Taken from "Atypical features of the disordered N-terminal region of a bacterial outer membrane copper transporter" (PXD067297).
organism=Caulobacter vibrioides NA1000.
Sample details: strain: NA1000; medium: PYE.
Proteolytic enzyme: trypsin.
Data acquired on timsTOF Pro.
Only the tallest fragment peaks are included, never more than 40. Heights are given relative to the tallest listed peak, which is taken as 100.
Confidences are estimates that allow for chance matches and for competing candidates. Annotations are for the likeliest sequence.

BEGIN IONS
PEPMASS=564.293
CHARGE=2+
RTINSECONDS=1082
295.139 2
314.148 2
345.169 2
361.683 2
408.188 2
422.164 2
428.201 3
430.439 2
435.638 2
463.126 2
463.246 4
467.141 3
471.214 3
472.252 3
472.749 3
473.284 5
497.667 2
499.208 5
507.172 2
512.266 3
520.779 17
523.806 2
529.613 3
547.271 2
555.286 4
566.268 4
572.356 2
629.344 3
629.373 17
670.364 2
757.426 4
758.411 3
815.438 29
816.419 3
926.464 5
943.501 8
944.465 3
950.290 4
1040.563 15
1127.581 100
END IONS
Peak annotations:
* 473.284 = y(4)
* 572.356 = y(5) +V
* 629.373 = y(6) +G
* 758.411 = y(7) +E
* 815.438 = y(8) +G
* 943.501 = y(9) +Q
* 472.252 = y(9)^2
* 1040.563 = y(10) +P
* 520.779 = y(10)^2
* 499.208 = b(5)
* 926.464 = y(9)-NH3
* 463.246 = y(9)-H2O^2
* 512.266 = y(10)-NH3^2
* 295.139 = b(3)-H2O
* 555.286 = prec-H2O^2
* 1127.581 = prec
Ranking: {"SPQGEGVNLAR": "99%"}
Formula: C46H78N16O17
Monoisotopic mass: 1126.5731 Da
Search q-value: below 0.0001
Species: Caulobacter vibrioides
Stretches of unproven order: N8-R11